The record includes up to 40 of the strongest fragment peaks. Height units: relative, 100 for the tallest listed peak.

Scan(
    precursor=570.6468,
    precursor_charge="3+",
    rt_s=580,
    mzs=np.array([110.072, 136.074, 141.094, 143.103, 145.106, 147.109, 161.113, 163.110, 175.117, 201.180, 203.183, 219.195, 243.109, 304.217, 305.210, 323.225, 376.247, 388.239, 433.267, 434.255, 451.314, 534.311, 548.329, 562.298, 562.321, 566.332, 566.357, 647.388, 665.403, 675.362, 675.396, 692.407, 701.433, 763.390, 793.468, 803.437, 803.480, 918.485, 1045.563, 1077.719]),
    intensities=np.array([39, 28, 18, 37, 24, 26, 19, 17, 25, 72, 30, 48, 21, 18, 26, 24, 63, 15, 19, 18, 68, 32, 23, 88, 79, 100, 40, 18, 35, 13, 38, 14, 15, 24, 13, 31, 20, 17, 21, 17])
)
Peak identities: y1 +K[iTRAQ8plex] at 451.314; y2 +D at 566.332; y3 +V at 665.403; y4 +Q at 793.468; b1 +[iTRAQ8plex]-A at 376.247; b2 +G at 433.267; b3 +E at 562.321; b4 +L at 675.396; b5 +Q at 803.437; b7 +NQ at 1045.563; y2-H2O at 548.329; y3-H2O at 647.388; y4-H2O²⁺ at 388.239; a3 at 534.311; intact tag at 305.210
What it could be:
- [iTRAQ8plex]-AGELQNQVDK[iTRAQ8plex] 99%
PTMs: an iTRAQ 8-plex tag on the N-terminus and an iTRAQ 8-plex tag on K10
Formula: C59[13C]14H124N20[15N]2O24
Precursor mass error: -22.4 ppm
Share of listed intensity explained: 45%
Backbone bonds with an ion: 9 of 9
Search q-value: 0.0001
Measured neutral mass: 1708.919 Da
Order not fixed by the main ion series: none

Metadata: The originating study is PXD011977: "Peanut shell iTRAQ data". The origin of the sample is Arachis hypogaea. Recorded for this sample: run type: fraction series; material: shell; extract: high-pH reversed-phase peptide fraction; itraq channels: mixed treatment conditions. The digest was prepared with trypsin. Source instrument: TripleTOF 5600.